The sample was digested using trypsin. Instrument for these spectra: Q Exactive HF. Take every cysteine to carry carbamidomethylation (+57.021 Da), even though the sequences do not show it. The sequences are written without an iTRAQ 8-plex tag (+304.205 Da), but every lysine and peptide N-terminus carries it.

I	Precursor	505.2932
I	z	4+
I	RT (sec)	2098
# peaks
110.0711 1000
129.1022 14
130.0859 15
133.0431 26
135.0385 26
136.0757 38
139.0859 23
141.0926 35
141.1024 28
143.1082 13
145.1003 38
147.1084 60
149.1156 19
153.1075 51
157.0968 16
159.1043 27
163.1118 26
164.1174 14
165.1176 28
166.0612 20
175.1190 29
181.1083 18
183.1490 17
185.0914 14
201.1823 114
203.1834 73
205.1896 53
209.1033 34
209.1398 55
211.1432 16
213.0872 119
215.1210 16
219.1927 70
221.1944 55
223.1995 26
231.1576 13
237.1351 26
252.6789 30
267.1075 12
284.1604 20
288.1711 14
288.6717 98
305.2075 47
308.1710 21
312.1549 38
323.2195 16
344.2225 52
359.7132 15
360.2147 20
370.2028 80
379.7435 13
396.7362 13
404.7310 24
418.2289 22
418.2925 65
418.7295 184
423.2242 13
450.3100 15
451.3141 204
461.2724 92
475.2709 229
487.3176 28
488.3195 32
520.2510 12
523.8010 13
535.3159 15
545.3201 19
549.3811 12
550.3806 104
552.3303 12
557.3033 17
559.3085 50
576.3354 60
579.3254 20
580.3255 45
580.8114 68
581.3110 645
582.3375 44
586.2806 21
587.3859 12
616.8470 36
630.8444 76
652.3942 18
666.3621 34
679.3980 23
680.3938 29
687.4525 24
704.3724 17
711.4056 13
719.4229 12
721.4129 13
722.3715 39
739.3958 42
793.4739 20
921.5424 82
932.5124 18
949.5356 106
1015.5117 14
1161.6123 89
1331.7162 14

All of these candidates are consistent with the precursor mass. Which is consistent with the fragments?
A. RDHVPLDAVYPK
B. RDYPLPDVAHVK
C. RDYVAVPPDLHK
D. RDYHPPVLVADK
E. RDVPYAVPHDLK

Option B, RDYPLPDVAHVK.

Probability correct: 99%
Interpreted peaks: 110.07 = H immonium | 581.31 = b7^2+ | 475.27 = b5^2+ | 451.31 = y1 | 418.73 = b4^2+ | 213.09 = internal PD | 949.54 = b5 | 550.38 = y2 | 288.67 = b2^2+ | 1161.61 = b7 | 921.54 = a5 | 370.20 = b3^2+ | 630.84 = b8^2+ | 576.34 = b2 | 209.14 = internal HV-CO | 344.22 = y3^2+ | 559.31 = b2-NH3 | 739.40 = b3 | 722.37 = b3-NH3 | 136.08 = Y immonium | 312.15 = internal PDV | 209.10 = internal AH | 666.36 = b9^2+ | 237.14 = internal HV | 308.17 = internal VAH | 181.11 = internal AH-CO | 932.51 = b5-NH3 | 183.15 = internal PL-CO | 211.14 = internal PL | 535.32 = y7^2+ | 1331.72 = b9 | 185.09 = internal PD-CO | 231.16 = b1^2+ | 523.80 = b6^2+ | 379.74 = y4^2+ | 711.41 = a3 | 423.22 = internal PLPD | 520.25 = internal PDVAH